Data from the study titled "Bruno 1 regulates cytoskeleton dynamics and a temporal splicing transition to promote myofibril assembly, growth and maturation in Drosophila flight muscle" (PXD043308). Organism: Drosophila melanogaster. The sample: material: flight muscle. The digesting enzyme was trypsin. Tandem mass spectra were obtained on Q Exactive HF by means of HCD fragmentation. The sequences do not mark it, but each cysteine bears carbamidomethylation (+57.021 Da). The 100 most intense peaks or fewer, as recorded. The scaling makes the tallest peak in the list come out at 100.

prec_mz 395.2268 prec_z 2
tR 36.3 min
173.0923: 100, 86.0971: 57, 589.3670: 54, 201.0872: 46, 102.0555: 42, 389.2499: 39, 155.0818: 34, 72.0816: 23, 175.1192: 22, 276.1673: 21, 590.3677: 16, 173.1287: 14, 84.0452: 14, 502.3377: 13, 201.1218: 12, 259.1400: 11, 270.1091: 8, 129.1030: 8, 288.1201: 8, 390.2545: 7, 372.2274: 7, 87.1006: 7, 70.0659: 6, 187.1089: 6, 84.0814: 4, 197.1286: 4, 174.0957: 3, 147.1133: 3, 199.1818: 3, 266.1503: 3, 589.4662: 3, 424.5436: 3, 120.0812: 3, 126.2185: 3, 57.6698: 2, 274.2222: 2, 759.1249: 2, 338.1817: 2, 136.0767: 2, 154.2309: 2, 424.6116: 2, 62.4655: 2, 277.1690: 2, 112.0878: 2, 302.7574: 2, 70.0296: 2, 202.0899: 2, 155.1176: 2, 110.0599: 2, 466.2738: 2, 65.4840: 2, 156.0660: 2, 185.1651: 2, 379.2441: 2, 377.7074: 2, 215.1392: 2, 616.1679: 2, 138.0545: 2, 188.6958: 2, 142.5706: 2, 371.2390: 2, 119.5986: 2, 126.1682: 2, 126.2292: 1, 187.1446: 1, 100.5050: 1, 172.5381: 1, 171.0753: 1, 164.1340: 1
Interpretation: AESLLTR (very strong)
Mass error: -0.2 ppm
Matched intensity: 77%
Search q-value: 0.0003
Protein match: RE45833p (Fundc1, Q9VL16)
Protein positions: 108-114
Ion assignments:
a2: 173.09
immonium L/I: 86.10
y5: 589.37
b2: 201.09
immonium E: 102.06
y3: 389.25
y1: 175.12
y2: 276.17
y5 isotope: 590.37
internal SL-CO: 173.13
immonium E-H2O: 84.05
y4: 502.34
internal SL: 201.12
y2-NH3: 259.14
b3-H2O: 270.11
b3: 288.12
y3 isotope: 390.25
y3-NH3: 372.23
immonium L/I isotope: 87.10
internal LT-H2O: 197.13
a2 isotope: 174.10
y2 isotope: 277.17
immonium R-NH3: 112.09
b2 isotope: 202.09
internal LT: 215.14
y3-H2O: 371.24
internal LT-CO: 187.14